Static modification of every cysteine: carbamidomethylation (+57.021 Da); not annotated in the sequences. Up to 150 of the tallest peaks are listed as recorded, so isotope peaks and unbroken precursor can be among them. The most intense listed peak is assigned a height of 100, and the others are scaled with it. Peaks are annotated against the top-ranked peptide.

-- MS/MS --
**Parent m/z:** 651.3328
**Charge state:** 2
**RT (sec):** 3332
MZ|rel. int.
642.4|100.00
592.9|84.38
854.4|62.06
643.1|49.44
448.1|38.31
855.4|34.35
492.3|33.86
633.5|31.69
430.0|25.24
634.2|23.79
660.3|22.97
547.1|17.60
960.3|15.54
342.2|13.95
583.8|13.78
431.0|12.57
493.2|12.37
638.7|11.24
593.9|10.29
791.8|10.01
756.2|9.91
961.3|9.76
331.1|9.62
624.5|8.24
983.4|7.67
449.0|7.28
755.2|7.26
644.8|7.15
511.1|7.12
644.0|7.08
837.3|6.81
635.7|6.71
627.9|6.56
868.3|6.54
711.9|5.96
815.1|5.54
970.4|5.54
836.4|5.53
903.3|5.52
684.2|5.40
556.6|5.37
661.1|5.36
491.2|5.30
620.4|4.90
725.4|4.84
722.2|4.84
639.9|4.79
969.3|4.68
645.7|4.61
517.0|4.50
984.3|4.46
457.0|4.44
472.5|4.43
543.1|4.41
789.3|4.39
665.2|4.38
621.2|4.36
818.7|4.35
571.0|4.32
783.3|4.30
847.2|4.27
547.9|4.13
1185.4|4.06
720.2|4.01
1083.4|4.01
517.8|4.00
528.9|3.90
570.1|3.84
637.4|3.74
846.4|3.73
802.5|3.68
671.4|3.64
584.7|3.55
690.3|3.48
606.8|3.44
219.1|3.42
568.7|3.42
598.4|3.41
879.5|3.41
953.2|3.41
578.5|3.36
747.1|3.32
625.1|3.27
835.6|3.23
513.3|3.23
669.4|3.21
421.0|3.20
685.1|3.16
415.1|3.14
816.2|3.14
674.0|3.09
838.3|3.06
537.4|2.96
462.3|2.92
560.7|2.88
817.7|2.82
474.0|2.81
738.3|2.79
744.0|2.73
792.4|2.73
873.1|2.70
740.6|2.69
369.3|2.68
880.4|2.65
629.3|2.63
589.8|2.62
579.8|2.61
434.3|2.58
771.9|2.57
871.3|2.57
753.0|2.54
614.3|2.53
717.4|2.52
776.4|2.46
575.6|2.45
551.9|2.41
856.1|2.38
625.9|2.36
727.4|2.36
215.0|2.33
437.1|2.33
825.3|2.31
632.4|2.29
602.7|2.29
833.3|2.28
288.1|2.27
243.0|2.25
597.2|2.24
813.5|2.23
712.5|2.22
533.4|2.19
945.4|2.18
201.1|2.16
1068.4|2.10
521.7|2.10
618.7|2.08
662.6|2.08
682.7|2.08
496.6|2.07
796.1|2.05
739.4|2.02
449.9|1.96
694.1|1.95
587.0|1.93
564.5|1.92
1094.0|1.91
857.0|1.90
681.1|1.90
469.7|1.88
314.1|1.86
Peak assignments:
- a2, 215.0
- y2, 219.1
- b2, 243.0
- a3, 314.1
- b3, 342.2
- y4-H2O, 430.0
- y4, 448.1
- y4 M+1, 449.0
- y5, 547.1
- y5 M+1, 547.9
- p-H2O++, 642.4
- p-NH3++, 643.1
- y6, 660.3
- y6 M+1, 661.1
- b7-NH3, 738.3
- y7, 789.3
- b8-H2O, 836.4
- b8-NH3, 837.3
- b8-NH3 M+1, 838.3
- y8, 846.4
- b8, 854.4
- b8 M+1, 855.4
- y9, 960.3
- y9 M+1, 961.3
- b10, 1083.4
Likeliest peptide: ELVNGELVDNTV
ID confidence: confident
PTMs: none; Elemental formula: C55H92N14O22; Monoisotopic mass: 1300.6511 Da; Backbone bonds with an ion: 8 of 11; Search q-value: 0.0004; Observed mass: 1300.651 Da; Residues whose order the peaks leave open: E1-L2, D9-N10, T11-V12

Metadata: Untargeted LC-MS runs of samples labelled Opuntia (prickly pear cactus), in two groups coded E and EndoR that were acquired on different occasions. Digestion protease: trypsin. Fragmented by CID. Low-resolution MS/MS; allow 0.5 m/z on fragment masses.